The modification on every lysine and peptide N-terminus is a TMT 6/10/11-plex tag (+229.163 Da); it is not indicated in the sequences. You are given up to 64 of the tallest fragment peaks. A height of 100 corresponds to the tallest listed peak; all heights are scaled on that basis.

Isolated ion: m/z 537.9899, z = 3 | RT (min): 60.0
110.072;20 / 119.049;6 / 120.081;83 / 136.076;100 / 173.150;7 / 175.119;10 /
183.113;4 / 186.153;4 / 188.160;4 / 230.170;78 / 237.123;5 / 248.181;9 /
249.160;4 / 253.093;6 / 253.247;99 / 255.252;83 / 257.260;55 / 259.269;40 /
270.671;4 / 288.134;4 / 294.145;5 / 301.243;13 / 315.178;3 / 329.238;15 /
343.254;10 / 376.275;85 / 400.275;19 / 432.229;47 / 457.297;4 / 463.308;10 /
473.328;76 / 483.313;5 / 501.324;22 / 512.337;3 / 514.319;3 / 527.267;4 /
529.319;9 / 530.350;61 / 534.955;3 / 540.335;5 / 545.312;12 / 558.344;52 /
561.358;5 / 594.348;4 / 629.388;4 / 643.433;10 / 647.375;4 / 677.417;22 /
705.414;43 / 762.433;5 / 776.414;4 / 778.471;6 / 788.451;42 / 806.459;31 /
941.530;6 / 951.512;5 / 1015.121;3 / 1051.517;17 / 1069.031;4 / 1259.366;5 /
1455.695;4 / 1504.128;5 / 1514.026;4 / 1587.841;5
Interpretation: VATGFTYLGPK (prob. 0.99)
Mods: only the fixed ones
Elemental formula: C71[13C]8H124N14[15N]2O19
Precursor mass error: +2.5 ppm
Intensity explained: 58%
Backbone bonds with an ion: 10 of 10
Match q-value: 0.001
From protein: ATP phosphoribosyltransferase (KIW84_015875, A0A9D5H1A3)
Observed mass: 1610.948 Da
Order not shown by the fragments: none
Matched peaks: [(136.076, "imm Y"), (376.275, "y1"), (120.081, "imm F"), (230.170, "cleaved tag"), (473.328, "y2"), (530.350, "y3"), (558.344, "b4"), (705.414, "b5"), (788.451, "b6-H2O"), (806.459, "b6"), (501.324, "b3"), (677.417, "a5"), (400.275, "b2"), (329.238, "b1"), (301.243, "a1"), (643.433, "y4"), (540.335, "b4-H2O"), (951.512, "b7-H2O"), (483.313, "b3-H2O"), (512.337, "y3-H2O")]

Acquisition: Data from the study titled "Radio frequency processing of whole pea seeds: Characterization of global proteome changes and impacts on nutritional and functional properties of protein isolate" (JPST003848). The sample derives from Lathyrus oleraceus subsp. oleraceus. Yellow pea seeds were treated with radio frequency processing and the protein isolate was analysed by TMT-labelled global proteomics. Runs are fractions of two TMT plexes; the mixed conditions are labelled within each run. Conditions of this sample: material: seed protein isolate. Enzymatic digestion was performed using trypsin. Instrument for these spectra: Q Exactive.